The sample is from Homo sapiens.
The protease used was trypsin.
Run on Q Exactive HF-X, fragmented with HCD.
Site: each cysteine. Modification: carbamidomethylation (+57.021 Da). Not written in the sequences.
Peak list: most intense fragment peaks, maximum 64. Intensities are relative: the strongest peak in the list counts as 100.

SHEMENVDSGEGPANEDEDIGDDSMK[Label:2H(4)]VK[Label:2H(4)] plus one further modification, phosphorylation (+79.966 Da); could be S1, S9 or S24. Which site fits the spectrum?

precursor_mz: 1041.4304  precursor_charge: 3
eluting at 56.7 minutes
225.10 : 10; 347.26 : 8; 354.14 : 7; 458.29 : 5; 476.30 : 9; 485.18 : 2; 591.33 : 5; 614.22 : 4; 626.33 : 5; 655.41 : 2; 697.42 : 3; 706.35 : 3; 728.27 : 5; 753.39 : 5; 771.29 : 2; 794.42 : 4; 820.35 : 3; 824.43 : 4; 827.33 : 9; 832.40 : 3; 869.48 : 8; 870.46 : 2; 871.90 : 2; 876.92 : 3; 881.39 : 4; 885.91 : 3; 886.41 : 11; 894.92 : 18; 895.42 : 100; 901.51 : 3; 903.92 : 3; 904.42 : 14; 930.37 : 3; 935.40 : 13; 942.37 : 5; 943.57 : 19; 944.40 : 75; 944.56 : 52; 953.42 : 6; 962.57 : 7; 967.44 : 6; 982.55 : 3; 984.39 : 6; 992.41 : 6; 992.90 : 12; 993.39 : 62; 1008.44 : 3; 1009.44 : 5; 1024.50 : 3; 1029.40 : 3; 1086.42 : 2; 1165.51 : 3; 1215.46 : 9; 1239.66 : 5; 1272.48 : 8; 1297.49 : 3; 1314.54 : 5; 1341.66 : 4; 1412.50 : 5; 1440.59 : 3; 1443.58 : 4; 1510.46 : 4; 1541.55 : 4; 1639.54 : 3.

Agreement with y8 at 967.44, b11 at 1215.46 and b12 at 1272.48 is found for S24 but not for S9. The assignment to S24 agrees with b2 at 225.10, b7 at 827.33 and b11 at 1215.46, while the assignment to S1 does not. The modification resides on S24; written in full, SHEMENVDSGEGPANEDEDIGDDS[Phospho]MK[Label:2H(4)]VK[Label:2H(4)].

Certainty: 0.99
Fragment annotation: 967.44 [y8], 225.10 [b2 +SH], 354.14 [b3 +E], 485.18 [b4 +M], 614.22 [b5 +E], 728.27 [b6 +N], 827.33 [b7 +V], 942.37 [b8 +D], 1029.40 [b9 +S], 1086.42 [b10 +G], 1215.46 [b11 +E], 1272.48 [b12 +G], 1440.59 [b14 +PA], 697.42 [y6-H3PO4], 869.48 [y8-H3PO4], 982.55 [y9-H3PO4], 1341.66 [y12-H3PO4], 876.92 [y16-H3PO4++]